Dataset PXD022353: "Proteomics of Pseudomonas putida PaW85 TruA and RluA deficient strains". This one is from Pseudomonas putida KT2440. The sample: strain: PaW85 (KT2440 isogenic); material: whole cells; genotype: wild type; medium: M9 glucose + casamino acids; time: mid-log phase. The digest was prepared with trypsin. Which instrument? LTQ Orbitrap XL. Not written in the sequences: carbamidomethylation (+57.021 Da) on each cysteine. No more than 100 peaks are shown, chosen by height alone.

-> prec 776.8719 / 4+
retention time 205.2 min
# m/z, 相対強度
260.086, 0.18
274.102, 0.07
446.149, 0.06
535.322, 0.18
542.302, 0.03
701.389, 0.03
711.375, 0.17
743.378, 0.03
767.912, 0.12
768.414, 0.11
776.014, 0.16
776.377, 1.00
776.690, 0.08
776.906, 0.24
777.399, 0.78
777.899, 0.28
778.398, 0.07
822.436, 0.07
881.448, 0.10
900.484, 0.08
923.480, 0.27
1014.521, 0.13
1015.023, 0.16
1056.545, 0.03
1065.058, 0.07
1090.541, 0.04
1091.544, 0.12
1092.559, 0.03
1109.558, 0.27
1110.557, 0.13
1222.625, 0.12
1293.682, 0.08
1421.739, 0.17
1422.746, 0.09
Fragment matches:
int. SGD: 260.09
b3: 274.10
b5: 446.15
y4: 535.32
y13^2: 711.38
y14^2: 767.91
y14^2+i: 768.41
y7: 822.44
y8: 923.48
y19^2: 1014.52
y19^2+i: 1015.02
y20-NH3^2: 1056.55
y20^2: 1065.06
y9-H2O: 1091.54
y9: 1109.56
y9+i: 1110.56
y10: 1222.63
y11: 1293.68
y13: 1421.74
y13+i: 1422.75
Putative peptide: DASGDPSSSTATGTATYLGAALWTASEPYKK
Chance of being right: 0.90
Modified residues: none
Calculated monoisotopic mass: 3103.4622 Da
Error: -1.2 ppm
Cleavages seen: 12 of 30
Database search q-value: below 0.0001
Source protein: Membrane protein insertase YidC (yidC, P0A140)
Residues whose order the peaks leave open: D1-S3, G4-D5, P6-A11, G13-Y17, G19-A20, A25-E27, P28-K31